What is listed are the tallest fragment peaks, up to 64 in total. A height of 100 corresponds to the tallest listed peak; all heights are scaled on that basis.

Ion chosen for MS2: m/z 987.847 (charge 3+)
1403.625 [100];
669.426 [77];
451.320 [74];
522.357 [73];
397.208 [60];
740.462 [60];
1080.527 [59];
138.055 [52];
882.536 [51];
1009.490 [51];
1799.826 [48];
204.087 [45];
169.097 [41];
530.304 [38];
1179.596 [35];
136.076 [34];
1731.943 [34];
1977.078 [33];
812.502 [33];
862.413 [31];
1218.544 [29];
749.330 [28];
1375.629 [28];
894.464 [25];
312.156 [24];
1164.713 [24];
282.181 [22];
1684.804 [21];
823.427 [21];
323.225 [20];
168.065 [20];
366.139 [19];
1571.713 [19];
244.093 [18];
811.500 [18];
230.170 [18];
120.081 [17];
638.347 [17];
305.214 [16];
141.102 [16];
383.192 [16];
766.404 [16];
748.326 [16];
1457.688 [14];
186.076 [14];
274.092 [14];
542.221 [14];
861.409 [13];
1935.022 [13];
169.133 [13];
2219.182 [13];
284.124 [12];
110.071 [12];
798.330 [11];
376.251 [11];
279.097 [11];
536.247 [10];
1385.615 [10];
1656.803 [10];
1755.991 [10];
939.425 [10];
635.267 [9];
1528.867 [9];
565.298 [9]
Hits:
#1 DYTRPDLPSGDGQPALDPAIAAAFAK(+304.21), probability 90%
Mods: a TMTpro tag on K26 | Elemental formula: C126[13C]7H206N32[15N]2O42 | Theoretical neutral mass: 2960.5204 Da | Backbone bonds with an ion: 10 of 25 | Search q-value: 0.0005 | Observed mass: 2960.519 Da | Order taken from the database: D1-Y2, T3-R4, P5-D6, P8-I20
Assignments:
1403.625 [100] [?];
669.426 [77] [y3];
451.320 [74] [y1];
522.357 [73] [y2];
397.208 [60] [int. PALD];
740.462 [60] [y4];
1080.527 [59] [?];
138.055 [52] [?];
882.536 [51] [y6];
1009.490 [51] [?];
1799.826 [48] [?];
204.087 [45] [?];
169.097 [41] [?];
530.304 [38] [?];
1179.596 [35] [?];
136.076 [34] [immonium Y];
1731.943 [34] [?];
1977.078 [33] [?];
812.502 [33] [?];
862.413 [31] [?];
1218.544 [29] [?];
749.330 [28] [?];
1375.629 [28] [?];
894.464 [25] [?];
312.156 [24] [?];
1164.713 [24] [?];
282.181 [22] [int. PAL];
1684.804 [21] [?];
823.427 [21] [?];
323.225 [20] [?];
168.065 [20] [?];
366.139 [19] [?];
1571.713 [19] [?];
244.093 [18] [?];
811.500 [18] [y5];
230.170 [18] [?];
120.081 [17] [immonium F];
638.347 [17] [?];
305.214 [16] [intact tag];
141.102 [16] [?];
383.192 [16] [?];
766.404 [16] [?];
748.326 [16] [b6];
1457.688 [14] [?];
186.076 [14] [?];
274.092 [14] [?];
542.221 [14] [int. PSGDGQ];
861.409 [13] [b7];
1935.022 [13] [?];
169.133 [13] [?];
2219.182 [13] [?];
284.124 [12] [int. DPA];
110.071 [12] [?];
798.330 [11] [?];
376.251 [11] [?];
279.097 [11] [b2];
536.247 [10] [b4];
1385.615 [10] [?];
1656.803 [10] [?];
1755.991 [10] [?];
939.425 [10] [?];
635.267 [9] [?];
1528.867 [9] [?];
565.298 [9] [int. PALDPA]

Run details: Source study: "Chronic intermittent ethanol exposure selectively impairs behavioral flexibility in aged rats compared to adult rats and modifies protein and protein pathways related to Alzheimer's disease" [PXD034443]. The material is from Rattus norvegicus. Conditions of this sample: material: hippocampus; time: young adult (8 weeks old at start); tmt mix: ethanol gavage and water gavage rats; fraction: 20. Proteolysis: trypsin. Spectra from Q Exactive HF.